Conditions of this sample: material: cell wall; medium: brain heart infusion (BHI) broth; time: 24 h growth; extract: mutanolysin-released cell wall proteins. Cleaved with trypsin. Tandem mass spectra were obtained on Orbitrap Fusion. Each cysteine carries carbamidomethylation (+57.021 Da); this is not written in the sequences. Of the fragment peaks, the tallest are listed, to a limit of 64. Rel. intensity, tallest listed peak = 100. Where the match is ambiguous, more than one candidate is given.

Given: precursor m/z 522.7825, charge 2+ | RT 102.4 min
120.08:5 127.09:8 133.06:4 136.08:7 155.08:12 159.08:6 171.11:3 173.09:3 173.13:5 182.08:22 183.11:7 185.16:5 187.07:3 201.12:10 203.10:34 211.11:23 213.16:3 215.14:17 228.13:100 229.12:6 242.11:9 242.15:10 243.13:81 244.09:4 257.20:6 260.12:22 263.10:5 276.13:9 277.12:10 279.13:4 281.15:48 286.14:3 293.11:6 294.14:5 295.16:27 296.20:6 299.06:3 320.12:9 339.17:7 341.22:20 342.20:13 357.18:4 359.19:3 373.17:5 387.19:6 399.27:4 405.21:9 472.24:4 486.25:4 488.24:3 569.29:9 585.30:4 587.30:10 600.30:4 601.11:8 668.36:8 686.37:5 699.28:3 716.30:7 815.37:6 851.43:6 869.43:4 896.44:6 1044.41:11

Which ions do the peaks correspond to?
173.13 [a2], 183.11 [b2-H2O], 201.12 [b2], 203.10 [y2], 242.11 [y3-H2O], 260.12 [y3], 296.20 [b3-H2O], 359.19 [y4], 569.29 [b6-H2O], 587.30 [b6], 668.36 [b7-H2O], 686.37 [b7]

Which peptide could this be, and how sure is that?
VTLASDVVGPS, 99%

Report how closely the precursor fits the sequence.
Theoretical m/z 522.7822; mass error +0.5 ppm.

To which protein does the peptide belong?
Phosphoglycerate kinase (pgk, A0A0V8RR38), residues 87 to 97.

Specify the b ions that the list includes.
b2, b6 and b7.